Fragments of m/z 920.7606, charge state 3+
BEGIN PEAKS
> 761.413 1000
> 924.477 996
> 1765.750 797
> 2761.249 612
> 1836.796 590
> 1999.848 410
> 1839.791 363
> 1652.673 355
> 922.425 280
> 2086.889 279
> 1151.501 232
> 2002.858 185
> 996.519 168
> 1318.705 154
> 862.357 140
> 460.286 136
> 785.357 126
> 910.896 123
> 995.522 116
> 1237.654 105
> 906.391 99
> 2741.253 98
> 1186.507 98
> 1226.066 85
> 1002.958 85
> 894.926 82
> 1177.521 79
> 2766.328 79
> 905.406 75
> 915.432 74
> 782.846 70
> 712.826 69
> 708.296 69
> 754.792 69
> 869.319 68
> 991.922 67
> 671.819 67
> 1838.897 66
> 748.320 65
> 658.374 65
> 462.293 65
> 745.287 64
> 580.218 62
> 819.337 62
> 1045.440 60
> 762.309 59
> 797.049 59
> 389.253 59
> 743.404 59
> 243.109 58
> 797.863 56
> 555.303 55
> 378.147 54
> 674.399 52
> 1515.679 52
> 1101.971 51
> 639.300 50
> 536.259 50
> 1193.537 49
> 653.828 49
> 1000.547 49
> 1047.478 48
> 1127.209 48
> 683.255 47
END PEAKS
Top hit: DEFTNTC(cam)PSDKEVEIAYSDVAK(hib)R, 40%
Measured neutral mass: 2759.260 Da
Ions assigned:
BEGIN PEAKS
> 761.413 1000 [y6]
> 924.477 996 [y7]
> 1765.750 797 [b15]
> 2761.249 612 [unknown]
> 1836.796 590 [b16]
> 1999.848 410 [b17]
> 1839.791 363 [unknown]
> 1652.673 355 [b14]
> 922.425 280 [unknown]
> 2086.889 279 [b18]
> 1151.501 232 [unknown]
> 2002.858 185 [unknown]
> 996.519 168 [unknown]
> 1318.705 154 [y11-H2O]
> 862.357 140 [unknown]
> 460.286 136 [y3]
> 785.357 126 [unknown]
> 910.896 123 [unknown]
> 995.522 116 [y8]
> 1237.654 105 [y10]
> 906.391 99 [unknown]
> 2741.253 98 [unknown]
> 1186.507 98 [b21++]
> 1226.066 85 [unknown]
> 1002.958 85 [unknown]
> 894.926 82 [unknown]
> 1177.521 79 [b21-H2O++]
> 2766.328 79 [unknown]
> 905.406 75 [unknown]
> 915.432 74 [unknown]
> 782.846 70 [unknown]
> 712.826 69 [unknown]
> 708.296 69 [b6]
> 754.792 69 [unknown]
> 869.319 68 [unknown]
> 991.922 67 [b17-NH3++]
> 671.819 67 [unknown]
> 1838.897 66 [unknown]
> 748.320 65 [unknown]
> 658.374 65 [unknown]
> 462.293 65 [unknown]
> 745.287 64 [unknown]
> 580.218 62 [unknown]
> 819.337 62 [unknown]
> 1045.440 60 [unknown]
> 762.309 59 [b13++]
> 797.049 59 [unknown]
> 389.253 59 [y2]
> 743.404 59 [y6-H2O]
> 243.109 58 [unknown]
> 797.863 56 [unknown]
> 555.303 55 [unknown]
> 378.147 54 [unknown]
> 674.399 52 [unknown]
> 1515.679 52 [unknown]
> 1101.971 51 [unknown]
> 639.300 50 [unknown]
> 536.259 50 [unknown]
> 1193.537 49 [unknown]
> 653.828 49 [unknown]
> 1000.547 49 [unknown]
> 1047.478 48 [unknown]
> 1127.209 48 [unknown]
> 683.255 47 [unknown]
END PEAKS

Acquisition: The origin of the sample is Mus musculus. Sample conditions: material: kidney. Proteolysis: trypsin. MS used: timsTOF Pro. Multiply charged fragments may be listed at their singly charged m/z, since the data were charge-deconvoluted.